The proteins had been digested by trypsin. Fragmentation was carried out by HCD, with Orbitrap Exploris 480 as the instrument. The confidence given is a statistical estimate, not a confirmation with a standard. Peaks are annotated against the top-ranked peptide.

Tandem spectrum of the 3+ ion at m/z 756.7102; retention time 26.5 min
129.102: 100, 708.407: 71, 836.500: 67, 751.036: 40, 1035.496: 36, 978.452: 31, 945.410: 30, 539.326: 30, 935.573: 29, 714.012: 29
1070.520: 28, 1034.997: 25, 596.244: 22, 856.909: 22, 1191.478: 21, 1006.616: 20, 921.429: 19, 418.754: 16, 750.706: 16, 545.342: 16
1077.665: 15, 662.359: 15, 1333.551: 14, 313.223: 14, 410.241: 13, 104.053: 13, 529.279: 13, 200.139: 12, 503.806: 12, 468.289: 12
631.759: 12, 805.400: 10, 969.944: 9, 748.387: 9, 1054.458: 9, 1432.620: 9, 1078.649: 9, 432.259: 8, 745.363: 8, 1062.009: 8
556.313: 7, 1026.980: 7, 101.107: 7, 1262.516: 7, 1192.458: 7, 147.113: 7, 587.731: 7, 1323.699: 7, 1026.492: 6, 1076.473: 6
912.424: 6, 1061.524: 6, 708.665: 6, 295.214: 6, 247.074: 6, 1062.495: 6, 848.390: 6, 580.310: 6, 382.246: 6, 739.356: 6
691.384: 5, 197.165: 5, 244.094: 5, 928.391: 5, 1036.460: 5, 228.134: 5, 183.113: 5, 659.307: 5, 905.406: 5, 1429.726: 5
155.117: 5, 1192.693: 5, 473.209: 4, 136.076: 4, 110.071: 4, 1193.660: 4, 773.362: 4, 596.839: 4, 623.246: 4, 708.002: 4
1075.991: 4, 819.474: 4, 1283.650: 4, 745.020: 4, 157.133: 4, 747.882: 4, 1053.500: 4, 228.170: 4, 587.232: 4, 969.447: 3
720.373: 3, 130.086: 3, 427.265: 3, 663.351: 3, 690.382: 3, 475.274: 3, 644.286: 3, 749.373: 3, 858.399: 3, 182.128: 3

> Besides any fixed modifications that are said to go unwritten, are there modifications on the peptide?
No, none to report.

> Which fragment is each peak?
147.113: y1
432.259: y3
545.342: y4
708.407: y5
836.500: y6
418.754: y6²⁺
935.573: y7
468.289: y7²⁺
1006.616: y8
503.806: y8²⁺
539.326: y9²⁺
596.839: y10²⁺
1323.699: y11
662.359: y11²⁺
748.387: y13²⁺
805.400: y14²⁺
856.909: y15²⁺
921.429: y16²⁺
978.452: y17²⁺
1034.997: y18²⁺
1070.520: y19²⁺
714.012: y19³⁺
200.139: b2
313.223: b3
427.265: b4
556.313: b5
773.362: b7
945.410: b9
473.209: b9²⁺
1191.478: b11
596.244: b11²⁺
1262.516: b12
631.759: b12²⁺
1333.551: b13
1432.620: b14
129.102: y1-H2O
130.086: y1-NH3
691.384: y5-NH3
819.474: y6-NH3
848.390: y15-NH3²⁺
912.424: y16-H2O²⁺
969.447: y17-H2O²⁺
969.944: y17-NH3²⁺
1026.492: y18-NH3²⁺
1062.009: y19-NH3²⁺
182.128: b2-H2O
183.113: b2-NH3
295.214: b3-H2O
410.241: b4-NH3
928.391: b9-NH3
587.232: b11-H2O²⁺
587.731: b11-NH3²⁺
623.246: b12-NH3²⁺
101.107: a1
745.363: a7
750.706: prec-H2O³⁺
751.036: prec-NH3³⁺
228.134: int(LN)
228.170: int(VK)
244.094: int(NE)
247.074: int(DM)
104.053: Imm-M
136.076: Imm-Y
1035.496: y18²⁺ M+1

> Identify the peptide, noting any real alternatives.
KALNECNGDMDAAVKYLREK
Certainty: near certain
Could also be: none